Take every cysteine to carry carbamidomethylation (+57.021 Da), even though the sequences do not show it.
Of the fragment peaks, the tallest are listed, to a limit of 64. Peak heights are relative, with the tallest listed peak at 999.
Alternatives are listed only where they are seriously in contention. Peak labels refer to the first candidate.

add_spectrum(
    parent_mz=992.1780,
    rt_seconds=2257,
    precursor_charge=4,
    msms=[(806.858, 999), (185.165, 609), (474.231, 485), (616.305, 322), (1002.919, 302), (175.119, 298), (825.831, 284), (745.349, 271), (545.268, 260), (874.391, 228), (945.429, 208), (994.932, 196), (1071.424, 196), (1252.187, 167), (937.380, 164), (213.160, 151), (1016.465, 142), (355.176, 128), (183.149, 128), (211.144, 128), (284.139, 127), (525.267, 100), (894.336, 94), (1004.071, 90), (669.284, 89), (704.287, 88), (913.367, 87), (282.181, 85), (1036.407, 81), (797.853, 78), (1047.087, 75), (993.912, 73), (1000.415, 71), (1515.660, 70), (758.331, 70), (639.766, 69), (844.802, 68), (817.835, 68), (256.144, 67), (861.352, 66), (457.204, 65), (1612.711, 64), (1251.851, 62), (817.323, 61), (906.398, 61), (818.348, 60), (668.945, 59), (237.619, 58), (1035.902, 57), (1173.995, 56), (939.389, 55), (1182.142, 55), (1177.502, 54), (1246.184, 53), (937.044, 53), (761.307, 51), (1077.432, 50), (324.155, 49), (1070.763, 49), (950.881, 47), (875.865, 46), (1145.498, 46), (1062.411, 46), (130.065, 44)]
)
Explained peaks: 175.119 y1, 474.231 y4, 237.619 y4 2+, 545.268 y5, 616.305 y6, 745.349 y7, 874.391 y8, 945.429 y9, 1016.465 y10, 1145.498 y11, 1515.660 y15, 758.331 y15 2+, 1612.711 y16, 806.858 y16 2+, 1173.995 y23 2+, 1251.851 y35 3+, 213.160 b2, 950.881 b17 2+, 1000.415 b18 2+, 1177.502 b21 2+, 457.204 y4-NH3, 797.853 y16-H2O 2+, 185.165 a2, 183.149 internal IP-CO, 211.144 internal IP, 256.144 internal PW-CO, 282.181 internal PLA, 284.139 internal PW, 324.155 internal PPE, 355.176 internal PWA, 525.267 internal PLAQD, 1252.187 y35 3+ isotope
Proposed sequence: VIPLAQDHEDENEEGGEVPWAPPEGSEAAEEAAPSDR and a calcium ion in place of two protons (+37.947 Da), position not fixed by the fragments - tentative, 40%
Measured neutral mass: 3964.683 Da

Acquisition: Material from Homo sapiens was analysed. Recorded for this sample: material: purified recombinant KIF1C-GFP; treatment: none (KIF1C alone); salt: 150 mM NaCl. The sample was digested using trypsin. Acquisition instrument: Orbitrap Fusion.